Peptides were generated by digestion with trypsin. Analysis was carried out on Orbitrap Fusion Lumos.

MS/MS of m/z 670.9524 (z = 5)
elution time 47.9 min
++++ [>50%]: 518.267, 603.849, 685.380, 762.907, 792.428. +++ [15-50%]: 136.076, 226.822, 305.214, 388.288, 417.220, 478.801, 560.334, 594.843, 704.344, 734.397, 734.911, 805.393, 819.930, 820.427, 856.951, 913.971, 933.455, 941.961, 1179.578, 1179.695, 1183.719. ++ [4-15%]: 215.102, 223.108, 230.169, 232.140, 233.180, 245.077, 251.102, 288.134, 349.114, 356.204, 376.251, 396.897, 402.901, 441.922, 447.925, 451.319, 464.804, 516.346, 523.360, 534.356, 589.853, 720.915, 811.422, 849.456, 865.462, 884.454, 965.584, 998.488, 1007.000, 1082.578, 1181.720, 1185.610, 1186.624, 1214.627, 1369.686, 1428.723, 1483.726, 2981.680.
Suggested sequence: AQRPAK(+304.21)YSYVDENGETK(+304.21)TWTGQGR
Match confidence: 99%
Mods: a TMTpro tag on K6 and a TMTpro tag on K17; Elemental formula: C134[13C]14H230N38[15N]4O46; Share of listed intensity explained: 73%; Backbone bonds with an ion: 16 of 23; Precursor neutral mass: 3349.726 Da; Order not shown by the fragments: A1-R3, P4-K6, T16-K17, G21-Q22, G23-R24
Interpreted peaks: [(136.076, "Y immonium"), (215.102, "internal VD"), (223.108, "internal YS-CO"), (232.140, "y2"), (245.077, "internal DE"), (251.102, "internal YS"), (288.134, "internal TW"), (305.214, "whole tag"), (356.204, "b3"), (402.901, "b8^3+"), (417.220, "y4"), (478.801, "b6^2+"), (516.346, "internal TK(+304.21)-H2O"), (518.267, "y5"), (534.356, "internal TK(+304.21)"), (560.334, "b7^2+"), (594.843, "b8-H2O^2+"), (603.849, "b8^2+"), (685.380, "b9^2+"), (704.344, "y6"), (734.397, "y10^2+"), (734.911, "b10^2+"), (762.907, "y11^2+"), (792.428, "b11^2+"), (805.393, "y7"), (811.422, "y12-NH3^2+"), (819.930, "y12^2+"), (820.427, "y12^2+ isotope"), (849.456, "b17^3+"), (856.951, "b12^2+"), (884.454, "y13^2+"), (913.971, "b13^2+"), (933.455, "y14-NH3^2+"), (941.961, "y14^2+"), (998.488, "b15-NH3^2+"), (1007.000, "b15^2+")]